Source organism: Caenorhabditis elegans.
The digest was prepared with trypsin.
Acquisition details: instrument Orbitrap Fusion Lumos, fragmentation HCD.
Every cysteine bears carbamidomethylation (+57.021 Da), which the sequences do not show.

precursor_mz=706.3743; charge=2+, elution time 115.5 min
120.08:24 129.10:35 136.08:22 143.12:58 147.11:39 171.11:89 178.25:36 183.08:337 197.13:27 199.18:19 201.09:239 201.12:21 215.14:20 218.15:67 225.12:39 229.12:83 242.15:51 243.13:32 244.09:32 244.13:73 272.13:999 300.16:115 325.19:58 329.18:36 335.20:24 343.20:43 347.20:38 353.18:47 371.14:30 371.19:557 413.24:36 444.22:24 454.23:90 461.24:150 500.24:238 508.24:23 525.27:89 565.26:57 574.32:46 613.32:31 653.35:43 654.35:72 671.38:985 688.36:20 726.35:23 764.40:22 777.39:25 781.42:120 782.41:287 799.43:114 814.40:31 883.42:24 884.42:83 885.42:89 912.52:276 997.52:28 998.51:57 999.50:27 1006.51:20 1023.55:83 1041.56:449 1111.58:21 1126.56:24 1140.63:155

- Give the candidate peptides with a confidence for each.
  [Acetyl]-SAAVELQPLNEAK 99%

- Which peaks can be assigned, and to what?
  - 129.10: y1-H2O
- 147.11: y1
- 183.08: b2-H2O
- 201.09: b2
- 201.12: y2-NH3
- 215.14: int(EL-CO)
- 218.15: y2
- 225.12: int(EL-H2O)
- 229.12: int(VE)
- 242.15: int(LQ)
- 243.13: int(EL)
- 244.09: int(NE)
- 244.13: a3
- 272.13: b3
- 325.19: int(PLN)
- 329.18: y3-H2O
- 343.20: a4
- 347.20: y3
- 353.18: b4-H2O
- 371.19: b4
- 444.22: y4-NH3
- 454.23: int(PLNE)
- 461.24: y4
- 500.24: b5
- 525.27: int(PLNEA)
- 574.32: y5
- 613.32: b6
- 654.35: y6-NH3
- 671.38: y6
- 781.42: y7-H2O
- 782.41: y7-NH3
- 799.43: y7
- 912.52: y8
- 1023.55: y9-H2O
- 1041.56: y9
- 1140.63: y10
Apparently also in the isolation window: GLELIASENFTSK/2 at m/z 704.87, with b2 171.11, b3 300.16, y3 335.20, b4 413.24, y8 883.42